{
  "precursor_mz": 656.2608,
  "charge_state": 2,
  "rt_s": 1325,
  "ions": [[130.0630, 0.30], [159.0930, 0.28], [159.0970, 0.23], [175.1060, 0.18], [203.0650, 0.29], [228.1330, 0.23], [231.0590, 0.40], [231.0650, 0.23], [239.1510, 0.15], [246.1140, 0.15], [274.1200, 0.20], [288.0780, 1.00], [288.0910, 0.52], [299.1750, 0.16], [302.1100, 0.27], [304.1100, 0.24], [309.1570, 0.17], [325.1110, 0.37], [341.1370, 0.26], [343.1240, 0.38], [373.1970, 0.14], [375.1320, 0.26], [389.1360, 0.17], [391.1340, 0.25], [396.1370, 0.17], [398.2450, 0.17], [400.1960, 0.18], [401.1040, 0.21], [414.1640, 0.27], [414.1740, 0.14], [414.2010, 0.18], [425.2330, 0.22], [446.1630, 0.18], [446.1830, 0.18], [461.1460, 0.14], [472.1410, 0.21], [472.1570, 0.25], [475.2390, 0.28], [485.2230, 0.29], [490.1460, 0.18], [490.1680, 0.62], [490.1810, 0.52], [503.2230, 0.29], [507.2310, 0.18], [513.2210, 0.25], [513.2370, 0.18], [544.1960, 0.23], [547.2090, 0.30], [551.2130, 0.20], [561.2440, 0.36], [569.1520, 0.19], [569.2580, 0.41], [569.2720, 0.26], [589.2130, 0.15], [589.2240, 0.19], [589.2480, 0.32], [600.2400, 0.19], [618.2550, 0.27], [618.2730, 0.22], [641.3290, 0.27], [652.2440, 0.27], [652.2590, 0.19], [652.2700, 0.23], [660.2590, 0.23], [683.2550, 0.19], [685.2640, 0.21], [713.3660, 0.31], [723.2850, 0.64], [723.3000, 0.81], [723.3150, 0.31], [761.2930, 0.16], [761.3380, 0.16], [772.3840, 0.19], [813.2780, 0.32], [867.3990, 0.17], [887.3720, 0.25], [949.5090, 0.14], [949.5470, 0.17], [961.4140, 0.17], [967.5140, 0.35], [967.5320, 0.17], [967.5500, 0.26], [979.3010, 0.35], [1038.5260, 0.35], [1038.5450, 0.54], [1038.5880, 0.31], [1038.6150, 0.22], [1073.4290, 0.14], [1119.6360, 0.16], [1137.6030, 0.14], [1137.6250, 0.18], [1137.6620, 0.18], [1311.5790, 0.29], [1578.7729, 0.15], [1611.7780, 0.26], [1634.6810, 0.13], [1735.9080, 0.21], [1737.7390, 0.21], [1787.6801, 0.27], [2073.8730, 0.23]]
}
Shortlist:
* DDGMAVATGSWDS [99%]
Mods: none | Chemical formula: C53H78N14O23S | Theoretical neutral mass: 1310.5085 Da | Error: -1.1 ppm | Intensity explained: 19% | Backbone bonds with an ion: 6 of 12 | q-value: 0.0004 | Precursor neutral mass: 1310.507 Da | Residues the ladder does not order: M4-A5, G9-S13
Identified fragments: immonium W at 159.0930, a2 at 203.0650, b2 at 231.0590, b3 at 288.0780, b5-H2O at 472.1570, b5 at 490.1680, y5 at 551.2130, b6 at 589.2240, y6 at 652.2590, b7 at 660.2590, y7 at 723.3000, b10-H2O at 887.3720, b11-H2O at 1073.4290

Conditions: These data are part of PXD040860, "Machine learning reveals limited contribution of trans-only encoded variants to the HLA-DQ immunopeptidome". The sample was prepared from Homo sapiens. The sample: run type: fraction series; strain: IHW09090; material: HLA-homozygous B lymphoblastoid cells; medium: RPMI with 15% fetal bovine serum and sodium pyruvate; extract: HLA-DQ-bound peptides (SPVL3 antibody affinity eluate); fraction: RP-HPLC fraction 20. These are peptides measured without any protease digest. Mass spectrometer used: TripleTOF 5600.